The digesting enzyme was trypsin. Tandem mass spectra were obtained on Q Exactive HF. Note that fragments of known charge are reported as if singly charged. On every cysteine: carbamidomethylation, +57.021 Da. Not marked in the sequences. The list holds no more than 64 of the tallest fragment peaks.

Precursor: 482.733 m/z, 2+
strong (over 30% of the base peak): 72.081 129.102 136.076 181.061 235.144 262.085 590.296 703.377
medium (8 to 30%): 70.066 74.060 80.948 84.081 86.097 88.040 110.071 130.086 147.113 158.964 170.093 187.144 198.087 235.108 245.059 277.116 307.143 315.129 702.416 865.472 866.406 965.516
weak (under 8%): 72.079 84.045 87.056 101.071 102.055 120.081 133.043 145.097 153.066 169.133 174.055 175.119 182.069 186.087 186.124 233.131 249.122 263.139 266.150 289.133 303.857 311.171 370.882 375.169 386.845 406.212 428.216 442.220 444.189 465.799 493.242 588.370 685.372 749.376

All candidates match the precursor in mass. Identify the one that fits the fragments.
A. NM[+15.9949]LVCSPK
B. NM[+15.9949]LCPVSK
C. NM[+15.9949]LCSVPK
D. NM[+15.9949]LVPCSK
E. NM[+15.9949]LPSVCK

E
The number of matched b and y ions is 5 for A, 5 for B, 5 for C, 5 for D and 8 for E.

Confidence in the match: 99%
What each peak is:
70.07 imm(P)
72.08 imm(V)
84.08 imm(K-NH3)
86.10 imm(L/I)
87.06 a1
129.10 y1-H2O
130.09 y1-NH3
133.04 imm(C(cam))
147.11 y1
198.09 b2-CH4SO
245.06 b2-NH3
262.09 b2
289.13 y2-H2O
307.14 y2
311.17 b3-CH4SO
375.17 b3
406.21 y3
444.19 int. PSVC
493.24 y4
590.30 y5
685.37 y6-H2O
703.38 y6